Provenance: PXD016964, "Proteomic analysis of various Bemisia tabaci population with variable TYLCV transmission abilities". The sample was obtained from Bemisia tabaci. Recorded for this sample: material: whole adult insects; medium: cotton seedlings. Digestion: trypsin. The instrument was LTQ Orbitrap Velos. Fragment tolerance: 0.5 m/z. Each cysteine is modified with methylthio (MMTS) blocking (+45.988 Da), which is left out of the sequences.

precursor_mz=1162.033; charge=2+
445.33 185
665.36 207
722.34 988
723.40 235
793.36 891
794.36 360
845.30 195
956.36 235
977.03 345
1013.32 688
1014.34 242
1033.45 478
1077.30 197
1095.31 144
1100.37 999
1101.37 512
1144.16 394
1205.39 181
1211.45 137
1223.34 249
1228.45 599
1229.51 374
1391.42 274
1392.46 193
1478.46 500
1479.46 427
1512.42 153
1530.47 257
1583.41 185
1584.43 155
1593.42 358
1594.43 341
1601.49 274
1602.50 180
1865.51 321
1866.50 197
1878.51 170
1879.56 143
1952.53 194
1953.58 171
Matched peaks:
445.33  y5
665.36  y7 +GY
722.34  y8 +G
793.36  y9 +A
956.36  y10 +Y
1013.32  y11 +G
1100.37  y12 +S
1228.45  y13 +Q
1391.42  y14 +Y
1478.46  y15 +S
1593.42  y16 +D
1865.51  y19 +GSQ
1952.53  y20 +S
977.03  y20(2+)
1033.45  y21(2+) +L
845.30  b9
1095.31  b11 +SY
1223.34  b12 +Q
1530.47  b15 +SGY
1601.49  b16 +A
1878.51  b19 +GGY
1211.45  y13-17
1077.30  b11-18
1205.39  b12-18
1512.42  b15-18
1583.41  b16-18
723.40  y8 M+1
794.36  y9 M+1
1014.34  y11 M+1
1101.37  y12 M+1
1229.51  y13 M+1
1392.46  y14 M+1
1479.46  y15 M+1
1584.43  b16-18 M+1
1594.43  y16 M+1
1602.50  b16 M+1
1866.50  y19 M+1
1879.56  b19 M+1
1953.58  y20 M+1
Suggested sequence: TGVLSGSQDSYQSGYAGGYGGGVR
Confidence in the match: secure
Bond coverage: 14 of 23
Source protein: Uncharacterized protein (BEMITA_LOCUS9348, A0A9P0F656)
Position in protein: 516-539
Species: Bemisia tabaci